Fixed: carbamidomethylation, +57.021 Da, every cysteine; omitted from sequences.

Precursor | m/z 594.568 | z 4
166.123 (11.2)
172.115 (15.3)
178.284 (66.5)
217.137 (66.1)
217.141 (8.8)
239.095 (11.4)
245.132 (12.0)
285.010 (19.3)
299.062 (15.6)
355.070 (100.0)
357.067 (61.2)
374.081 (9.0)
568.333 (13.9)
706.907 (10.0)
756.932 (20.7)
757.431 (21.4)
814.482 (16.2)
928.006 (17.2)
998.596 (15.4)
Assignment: MIEFDNLTYLHGKPQGTGLLK [fairly high, 90%]
Elemental formula: C108H171N27O31S
Monoisotopic mass: 2374.2355 Da
Explained intensity: 33%
Source protein: tRNA pseudouridine synthase D (truD, Q8X7Y6)
Taxon: Escherichia coli
Explained peaks:
a2+: 217.137
y14++ M+1: 757.431
y14++: 756.932
y17++: 928.006
y10+: 998.596
y11++: 568.333
b2+: 245.132

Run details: Source organism: Escherichia coli. Sample conditions: run type: fraction series; strain: K12; material: affinity pull-down eluate from cell lysate; genotype: SPA-tagged yacL; treatment: anti-FLAG pull-down, bait YacL; extract: sulfo-SDA crosslinked tryptic peptides, peptide size exclusion fraction; fraction: SEC fraction 07. Digested with trypsin. Data acquired on Orbitrap Fusion Lumos.